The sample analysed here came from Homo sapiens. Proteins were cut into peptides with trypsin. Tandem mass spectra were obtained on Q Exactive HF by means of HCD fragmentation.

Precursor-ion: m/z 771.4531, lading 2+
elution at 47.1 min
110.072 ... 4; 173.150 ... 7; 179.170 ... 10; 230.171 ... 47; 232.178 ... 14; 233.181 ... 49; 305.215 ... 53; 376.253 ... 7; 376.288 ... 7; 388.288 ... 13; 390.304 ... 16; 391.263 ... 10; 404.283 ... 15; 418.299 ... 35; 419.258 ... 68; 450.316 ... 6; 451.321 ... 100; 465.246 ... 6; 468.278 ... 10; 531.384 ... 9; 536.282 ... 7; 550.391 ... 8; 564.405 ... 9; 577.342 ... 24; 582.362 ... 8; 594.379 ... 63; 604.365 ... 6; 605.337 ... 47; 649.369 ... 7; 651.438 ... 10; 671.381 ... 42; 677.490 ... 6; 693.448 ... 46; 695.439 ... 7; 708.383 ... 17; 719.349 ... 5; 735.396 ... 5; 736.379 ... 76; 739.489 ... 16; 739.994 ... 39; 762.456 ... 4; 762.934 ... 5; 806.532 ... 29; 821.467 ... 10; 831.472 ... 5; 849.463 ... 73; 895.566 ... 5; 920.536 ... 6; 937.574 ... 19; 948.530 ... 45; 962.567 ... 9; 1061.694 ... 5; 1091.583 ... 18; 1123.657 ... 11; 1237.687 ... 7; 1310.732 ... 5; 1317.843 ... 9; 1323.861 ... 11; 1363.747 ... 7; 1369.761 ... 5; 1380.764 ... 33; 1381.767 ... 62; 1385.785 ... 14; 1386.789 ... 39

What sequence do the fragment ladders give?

The precursor has m/z 771.4531 and charge 2+, which gives a neutral mass of 1540.892 Da.

y ions read from the C-terminal end; the starting point is water plus a proton (19.018):
y1 451.321: +432.303 = K(+304.21)
y2 594.379: +143.058 = E(+14.02)
y3 693.448: +99.069 = V
y4 806.532: +113.084 = L/I
y5 937.574: +131.042 = M
y6 1123.657: +186.083 = W
Between the last y ion and the whole peptide (MH+): 418.24 = N with the terminal +304.21

b ladder as read from the N-terminus, with a proton (1.007) as the base:
b1 419.258: +418.251 = N with the terminal +304.21
b2 605.337: +186.079 = W
b3 736.379: +131.042 = M
b4 849.463: +113.084 = L/I
b5 948.530: +99.067 = V
b6 1091.583: +143.053 = E(+14.02)
The whole peptide (MH+ - H2O) lies 432.31 above the last b ion, matching K(+304.21)

The matching peptide is [TMTpro]-NWMLVE[Methyl]K[TMTpro]; 1540.893 Da is its calculated mass. The ladders do not distinguish L from I.

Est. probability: 0.90
Peak annotations: 305.215: intact tag; 391.263: a1; 419.258: b1; 451.321: y1; 577.342: a2; 594.379: y2; 605.337: b2; 693.448: y3; 708.383: a3; 719.349: b3-NH3; 736.379: b3; 762.456: prec-H2O 2+; 806.532: y4; 821.467: a4; 849.463: b4; 920.536: a5; 937.574: y5; 948.530: b5; 1091.583: b6; 1123.657: y6